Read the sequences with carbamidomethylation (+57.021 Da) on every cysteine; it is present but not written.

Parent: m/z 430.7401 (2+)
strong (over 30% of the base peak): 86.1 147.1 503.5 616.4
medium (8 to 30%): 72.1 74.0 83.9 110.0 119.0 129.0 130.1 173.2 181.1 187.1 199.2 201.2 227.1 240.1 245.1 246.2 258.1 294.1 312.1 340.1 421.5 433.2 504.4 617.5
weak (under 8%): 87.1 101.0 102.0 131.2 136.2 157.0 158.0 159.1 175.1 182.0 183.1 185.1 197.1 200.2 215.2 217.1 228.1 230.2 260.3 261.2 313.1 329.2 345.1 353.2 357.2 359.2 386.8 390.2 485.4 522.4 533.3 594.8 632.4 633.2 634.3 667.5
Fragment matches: 147.1: y1 | 246.2: y2 | 503.5: y5 | 616.4: y6 | 245.1: b2 | 129.0: y1-H2O | 130.1: y1-NH3 | 485.4: y5-H2O | 227.1: b2-H2O | 340.1: b3-H2O | 217.1: a2 | 72.1: V immonium | 86.1: L/I immonium | 504.4: y5 isotope | 617.5: y6 isotope
Suggested sequence: EDIASVVK (prob. 99%)
Mods: none
Matched intensity: 50%
Cleavages seen: 4 of 7
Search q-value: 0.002
From protein: Dihydroorotate dehydrogenase (quinone), mitochondrial (DHODH, Q02127)
Protein positions: 265-272
Protein's organism: Homo sapiens
Observed mass: 859.466 Da

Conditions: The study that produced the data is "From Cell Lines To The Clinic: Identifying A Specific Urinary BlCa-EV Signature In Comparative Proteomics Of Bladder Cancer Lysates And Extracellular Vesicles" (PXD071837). Organism of origin: Homo sapiens. enzyme=trypsin. The peptide ions were fragmented by HCD; the mass spectrometer was Orbitrap Eclipse. Expect fragment mass errors of up to 0.5 m/z.